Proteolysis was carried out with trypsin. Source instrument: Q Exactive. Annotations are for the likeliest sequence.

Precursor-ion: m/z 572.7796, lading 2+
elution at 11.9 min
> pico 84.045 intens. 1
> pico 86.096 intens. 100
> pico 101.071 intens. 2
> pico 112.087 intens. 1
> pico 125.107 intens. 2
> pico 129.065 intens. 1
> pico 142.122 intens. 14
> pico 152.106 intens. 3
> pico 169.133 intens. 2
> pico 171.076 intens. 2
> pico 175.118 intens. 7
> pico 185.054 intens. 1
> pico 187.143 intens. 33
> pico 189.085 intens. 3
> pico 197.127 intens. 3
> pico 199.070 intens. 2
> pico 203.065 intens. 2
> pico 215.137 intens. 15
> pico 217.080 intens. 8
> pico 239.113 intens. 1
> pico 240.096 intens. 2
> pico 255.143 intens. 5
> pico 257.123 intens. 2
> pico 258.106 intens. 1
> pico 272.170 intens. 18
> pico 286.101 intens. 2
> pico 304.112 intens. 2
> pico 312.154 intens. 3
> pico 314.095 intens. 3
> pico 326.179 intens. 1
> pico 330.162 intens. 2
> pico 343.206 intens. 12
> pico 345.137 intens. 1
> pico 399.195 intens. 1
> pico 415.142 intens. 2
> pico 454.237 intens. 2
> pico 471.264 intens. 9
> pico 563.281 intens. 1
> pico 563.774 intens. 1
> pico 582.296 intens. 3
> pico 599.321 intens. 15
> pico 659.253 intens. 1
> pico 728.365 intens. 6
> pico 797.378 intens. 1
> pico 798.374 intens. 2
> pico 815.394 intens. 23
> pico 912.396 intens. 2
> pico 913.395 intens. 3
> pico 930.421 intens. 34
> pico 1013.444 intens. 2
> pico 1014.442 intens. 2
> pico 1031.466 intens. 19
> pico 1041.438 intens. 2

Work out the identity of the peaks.
ion	m/z
y1	175.12
y2	272.17
y3	343.21
y4	471.26
y5	599.32
y6	728.37
y7	815.39
y8	930.42
y9	1031.47
b2	215.14
b3	330.16
y2-NH3	255.14
y3-NH3	326.18
y4-NH3	454.24
y5-NH3	582.30
y7-H2O	797.38
y7-NH3	798.37
y7-H2O(2+)	399.20
y8-NH3	913.40
y9-NH3	1014.44
b2-H2O	197.13
b3-H2O	312.15
a2	187.14
precursor-H2O(2+)	563.77
DS-H2O internal	185.05
TD-CO internal	189.09
TD-H2O internal	199.07
DS internal	203.07
TD internal	217.08
EQ-H2O internal	240.10
QQ internal	257.12
EQ internal	258.11
TDS-H2O internal	286.10
TDS internal	304.11
SEQ internal	345.14
imm E-H2O	84.05
imm L/I	86.10
imm Q	101.07
imm R-NH3	112.09

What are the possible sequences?
- ITDSEQQAPR | near certain

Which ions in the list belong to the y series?
y1, y2, y3, y4, y5, y6, y7, y8 and y9.

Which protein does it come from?
Putative dCTP deaminase (NITMOv2_3786, A0A0K2GHR9), residues 221 to 230.

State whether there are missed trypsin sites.
None.